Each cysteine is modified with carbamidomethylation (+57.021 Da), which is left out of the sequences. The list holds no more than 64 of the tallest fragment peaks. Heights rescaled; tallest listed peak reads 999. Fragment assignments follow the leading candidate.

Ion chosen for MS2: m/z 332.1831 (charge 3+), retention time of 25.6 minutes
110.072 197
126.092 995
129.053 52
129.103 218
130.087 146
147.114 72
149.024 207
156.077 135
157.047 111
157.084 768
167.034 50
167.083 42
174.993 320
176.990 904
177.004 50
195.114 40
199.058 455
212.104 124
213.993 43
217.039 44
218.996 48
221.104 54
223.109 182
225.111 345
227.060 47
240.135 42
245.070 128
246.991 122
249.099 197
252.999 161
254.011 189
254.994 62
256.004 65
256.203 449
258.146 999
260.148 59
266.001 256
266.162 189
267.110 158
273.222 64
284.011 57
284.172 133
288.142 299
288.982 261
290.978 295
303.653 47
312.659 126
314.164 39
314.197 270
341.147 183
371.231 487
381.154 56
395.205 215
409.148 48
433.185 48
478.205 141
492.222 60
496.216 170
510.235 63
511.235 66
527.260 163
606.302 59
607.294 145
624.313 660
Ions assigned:
ion	m/z
y1	147.114
y2	284.172
y4	527.260
y5	624.313
y5++	312.659
b2	258.146
b3	371.231
y1-H2O	129.103
y1-NH3	130.087
y2-H2O	266.162
y3-H2O	395.205
y4-NH3	510.235
y5-H2O	606.302
y5-H2O++	303.653
b2-H2O	240.135
internal PNE	341.147
internal NEH	381.154
internal PNEH	478.205
immonium H	110.072
Suggested sequence: (+42.01)-SKIPNEHK (prob. 0.99)
PTMs: acetylation on the N-terminus | Elemental formula: C43H71N13O14 | Monoisotopic mass: 993.5243 Da | Mass error: +3.1 ppm | Explained intensity: 33% | Protein's organism: Homo sapiens

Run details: Sample source (organism): Homo sapiens. Protein cleavage by trypsin. Frag. method: HCD.